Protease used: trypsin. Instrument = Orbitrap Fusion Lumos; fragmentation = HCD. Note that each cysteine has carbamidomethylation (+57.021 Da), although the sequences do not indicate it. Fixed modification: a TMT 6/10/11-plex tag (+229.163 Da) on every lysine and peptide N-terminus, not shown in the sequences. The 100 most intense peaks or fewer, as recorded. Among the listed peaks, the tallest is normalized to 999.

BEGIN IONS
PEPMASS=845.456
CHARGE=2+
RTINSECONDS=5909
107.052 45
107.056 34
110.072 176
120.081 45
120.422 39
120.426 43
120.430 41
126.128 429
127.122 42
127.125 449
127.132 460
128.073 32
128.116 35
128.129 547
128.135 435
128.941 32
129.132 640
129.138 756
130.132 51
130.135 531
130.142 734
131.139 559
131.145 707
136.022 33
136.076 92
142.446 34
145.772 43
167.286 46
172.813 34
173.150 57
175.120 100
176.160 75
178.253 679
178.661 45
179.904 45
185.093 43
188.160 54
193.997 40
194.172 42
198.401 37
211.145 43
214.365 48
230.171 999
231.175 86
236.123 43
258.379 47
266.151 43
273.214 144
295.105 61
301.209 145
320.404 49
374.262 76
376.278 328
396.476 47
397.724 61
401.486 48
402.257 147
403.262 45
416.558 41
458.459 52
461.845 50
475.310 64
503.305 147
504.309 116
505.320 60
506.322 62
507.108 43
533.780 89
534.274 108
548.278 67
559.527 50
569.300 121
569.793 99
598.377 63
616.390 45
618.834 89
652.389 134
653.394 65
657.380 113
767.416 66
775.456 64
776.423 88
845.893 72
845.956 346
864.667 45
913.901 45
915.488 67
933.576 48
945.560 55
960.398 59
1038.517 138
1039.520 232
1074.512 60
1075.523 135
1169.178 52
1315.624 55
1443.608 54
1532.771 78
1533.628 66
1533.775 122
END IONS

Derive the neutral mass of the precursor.
The calculation (m/z − 1.00728) × 2 returns 1688.897 Da.

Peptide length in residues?
It has 10 residues.

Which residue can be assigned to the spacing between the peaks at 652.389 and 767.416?
Peak-to-peak difference 115.027; matches aspartate (D), residue mass 115.027.

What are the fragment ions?
120.081: imm. F | 126.128: tag reporter | 127.122: tag reporter | 127.125: tag reporter | 127.132: tag reporter | 128.129: tag reporter | 128.135: tag reporter | 129.132: tag reporter | 129.138: tag reporter | 130.132: tag reporter | 130.135: tag reporter | 130.142: tag reporter | 131.139: tag reporter | 131.145: tag reporter | 230.171: whole tag | 231.175: whole tag 13C | 273.214: a1+ | 301.209: b1+ | 374.262: a2+ | 376.278: y1+ | 402.257: b2+ | 403.262: b2+ 13C | 475.310: a3+ | 503.305: b3+ | 505.320: y2+ | 598.377: b4-H2O+ | 616.390: b4+ | 652.389: y3+ | 653.394: y3+ 13C | 767.416: y4+ | 776.423: b5+ | 1038.517: b7+ | 1074.512: y6+

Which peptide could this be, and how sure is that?
ATTLCFDFEK, secure